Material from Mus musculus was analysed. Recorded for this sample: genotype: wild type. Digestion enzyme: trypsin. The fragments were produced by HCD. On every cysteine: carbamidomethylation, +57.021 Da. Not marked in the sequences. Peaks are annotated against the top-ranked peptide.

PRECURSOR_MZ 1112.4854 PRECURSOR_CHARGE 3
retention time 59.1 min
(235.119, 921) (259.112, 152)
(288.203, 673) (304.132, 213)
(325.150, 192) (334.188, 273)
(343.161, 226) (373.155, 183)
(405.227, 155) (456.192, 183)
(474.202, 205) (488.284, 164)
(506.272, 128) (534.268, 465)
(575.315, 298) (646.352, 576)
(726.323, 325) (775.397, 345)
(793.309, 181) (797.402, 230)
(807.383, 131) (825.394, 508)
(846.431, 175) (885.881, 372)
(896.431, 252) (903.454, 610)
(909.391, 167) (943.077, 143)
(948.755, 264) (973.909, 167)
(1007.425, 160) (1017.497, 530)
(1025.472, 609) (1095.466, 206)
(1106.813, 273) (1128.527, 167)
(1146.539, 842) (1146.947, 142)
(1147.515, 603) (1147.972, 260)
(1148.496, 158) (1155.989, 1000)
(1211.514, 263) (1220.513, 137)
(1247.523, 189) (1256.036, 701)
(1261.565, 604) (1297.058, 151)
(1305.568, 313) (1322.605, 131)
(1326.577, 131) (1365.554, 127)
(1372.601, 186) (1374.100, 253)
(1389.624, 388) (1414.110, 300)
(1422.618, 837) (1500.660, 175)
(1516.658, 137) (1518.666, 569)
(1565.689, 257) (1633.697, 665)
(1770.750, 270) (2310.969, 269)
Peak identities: 288.20 y2 +LR; 488.28 y4 +AE; 575.32 y5 +S; 646.35 y6 +A; 775.40 y7 +E; 846.43 y8 +A; 903.45 y9 +G; 1017.50 y10 +N; 1146.54 y11 +E; 1261.57 y12 +D; 1389.62 y13 +Q; 1518.67 y14 +E; 1633.70 y15 +D; 1770.75 y16 +H; 885.88 y16++; 1007.43 y18++ +NE; 2310.97 y21 +PAE; 1155.99 y21++; 1220.51 y22++ +E; 1256.04 y23++ +A; 1305.57 y24++ +V; 1374.10 y25++ +H; 1422.62 y26++ +P; 1516.66 y28++ +ST; 304.13 b3 +TAM; 726.32 b7; 825.39 b8 +V; 896.43 b9 +A; 1025.47 b10 +E; 1322.61 b13 +PAE; 1565.69 b15 +NE; 909.39 b17++ +HD; 973.91 b18++ +E; 1095.47 b20++ +QD; 1128.53 y11-H2O; 1372.60 y13-NH3; 1500.66 y14-H2O; 1211.51 y22-H2O++; 1247.52 y23-NH3++; 1297.06 y24-NH3++; 1414.11 y26-NH3++; 373.16 b4-H2O; 474.20 b5-H2O; 807.38 b8-H2O; 797.40 a8; 1106.81 precursor-NH3+++; 235.12 int PH; 334.19 int PHV; 405.23 int PHVA; 534.27 int PHVAE
Peptide matches: {"TAMSTPHVAEPAENEHDEQDENGAEASAELR": "99%"}
Molecular formula: C134H207N41O57S; Error: +1.9 ppm; Cleavages seen: 22 of 30